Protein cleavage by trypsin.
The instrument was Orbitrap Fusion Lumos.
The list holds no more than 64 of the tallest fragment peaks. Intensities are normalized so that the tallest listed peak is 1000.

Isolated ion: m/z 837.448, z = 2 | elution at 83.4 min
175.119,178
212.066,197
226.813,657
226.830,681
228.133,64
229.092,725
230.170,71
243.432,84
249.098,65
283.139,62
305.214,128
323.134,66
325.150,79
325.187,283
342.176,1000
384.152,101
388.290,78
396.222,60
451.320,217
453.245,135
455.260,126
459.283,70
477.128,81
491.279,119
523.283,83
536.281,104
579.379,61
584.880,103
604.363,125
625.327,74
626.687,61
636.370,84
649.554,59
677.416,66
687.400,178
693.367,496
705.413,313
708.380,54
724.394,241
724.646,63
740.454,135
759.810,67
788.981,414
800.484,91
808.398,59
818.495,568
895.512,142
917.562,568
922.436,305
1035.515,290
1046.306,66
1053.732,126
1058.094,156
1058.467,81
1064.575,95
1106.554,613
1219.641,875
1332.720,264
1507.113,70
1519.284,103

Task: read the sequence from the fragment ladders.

Precursor m/z = 837.448, charge = 2+, neutral mass = 1672.881 Da.

Start at 19.018 (water plus a proton) and follow the y series from the C-terminus:
y1 175.119: +156.101 = R
y 693.367: +518.248 = a gap that this step does not resolve
y 808.398: +115.031 = D
y 922.436: +114.038 = N
y 1035.515: +113.079 = L/I
y 1106.554: +71.039 = A
y 1219.641: +113.087 = L/I
y 1332.720: +113.079 = L/I
What remains between the final y ion and the whole peptide (MH+)? 341.17 = a gap that this step does not resolve

The b-ion series, read from the N-terminus, with a start of 1.007 (one proton):
b2 229.092: +228.085 = possibly M + P, or N + N (order not shown)
b3 342.176: +113.084 = L/I
b4 455.260: +113.084 = L/I

These singly charged ions give only part of the sequence: <gap 228.085>LLLALND<gap 518.248>R. Leu and Ile weigh the same, so both are written L.

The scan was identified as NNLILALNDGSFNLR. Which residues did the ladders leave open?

228.085 = NN (calculated 228.086)
518.248 = GSFNL (calculated 518.249)
Whole peptide: calculated 1672.890 Da, measured 1672.881.

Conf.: 99%
Assigned peaks: 175.119 = y1, 212.066 = b2-NH3, 228.133 = int(NL), 229.092 = b2, 325.150 = b3-NH3, 342.176 = b3, 455.260 = b4, 693.367 = y6, 808.398 = y7, 922.436 = y8, 1035.515 = y9, 1106.554 = y10, 1219.641 = y11, 1332.720 = y12